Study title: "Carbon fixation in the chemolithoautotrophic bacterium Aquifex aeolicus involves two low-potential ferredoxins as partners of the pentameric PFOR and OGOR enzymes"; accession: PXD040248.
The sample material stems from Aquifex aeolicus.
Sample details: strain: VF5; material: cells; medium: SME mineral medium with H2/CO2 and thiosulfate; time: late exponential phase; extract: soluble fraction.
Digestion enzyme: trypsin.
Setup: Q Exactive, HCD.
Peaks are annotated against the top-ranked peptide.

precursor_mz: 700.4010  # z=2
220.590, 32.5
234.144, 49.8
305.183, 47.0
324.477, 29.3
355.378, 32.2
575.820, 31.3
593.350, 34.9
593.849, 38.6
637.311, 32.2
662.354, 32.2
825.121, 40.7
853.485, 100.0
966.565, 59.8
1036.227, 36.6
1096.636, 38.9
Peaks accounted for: y2 = 234.144; y3 = 305.183; y11(2+) = 593.350; b8 = 853.485; b9 = 966.565; y11(2+) M+1 = 593.849
Proposed sequence: VDRLAQGLIEASK, probability 90%
Formula: C60H106N18O20; Theoretical neutral mass: 1398.7831 Da; Intensity explained: 52%; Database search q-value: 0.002; Protein's organism: Aquifex aeolicus; Precursor neutral mass: 1398.787 Da; Order not fixed by the main ion series: V1-D2, R3-L8, S12-K13